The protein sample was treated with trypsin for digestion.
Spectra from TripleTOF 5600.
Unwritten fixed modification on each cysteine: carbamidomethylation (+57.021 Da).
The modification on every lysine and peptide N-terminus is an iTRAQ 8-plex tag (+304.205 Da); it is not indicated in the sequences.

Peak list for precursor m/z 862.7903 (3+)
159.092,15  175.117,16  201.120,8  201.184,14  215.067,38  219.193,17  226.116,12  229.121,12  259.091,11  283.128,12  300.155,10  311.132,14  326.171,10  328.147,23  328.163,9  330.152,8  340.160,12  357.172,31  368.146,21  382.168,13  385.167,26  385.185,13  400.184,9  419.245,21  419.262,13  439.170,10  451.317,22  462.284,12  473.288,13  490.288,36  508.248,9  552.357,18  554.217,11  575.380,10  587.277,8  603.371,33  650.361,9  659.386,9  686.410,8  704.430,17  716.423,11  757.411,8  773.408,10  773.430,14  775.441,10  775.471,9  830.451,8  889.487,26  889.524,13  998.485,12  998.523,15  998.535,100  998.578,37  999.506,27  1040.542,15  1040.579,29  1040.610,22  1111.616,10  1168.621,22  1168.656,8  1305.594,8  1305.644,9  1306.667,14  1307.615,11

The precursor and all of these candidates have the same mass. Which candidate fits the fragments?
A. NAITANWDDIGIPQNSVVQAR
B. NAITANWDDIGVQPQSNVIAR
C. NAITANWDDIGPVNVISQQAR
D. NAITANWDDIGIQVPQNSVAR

Answer: A

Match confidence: high, 99%
Ions assigned: Imm-W = 159.092 | y1+ = 175.117 | PQN internal = 340.160 | b1+ = 419.262 | y4+ = 473.288 | b2+ = 490.288 | a3+ = 575.380 | b3+ = 603.371 | y6+ = 659.386 | b4-H2O+ = 686.410 | b4+ = 704.430 | y7+ = 773.430 | b5+ = 775.471 | b6+ = 889.487 | y9+ = 998.535 | y19-NH3++ = 1040.542 | y10+ = 1111.616 | y11+ = 1168.656 | b9+ = 1305.644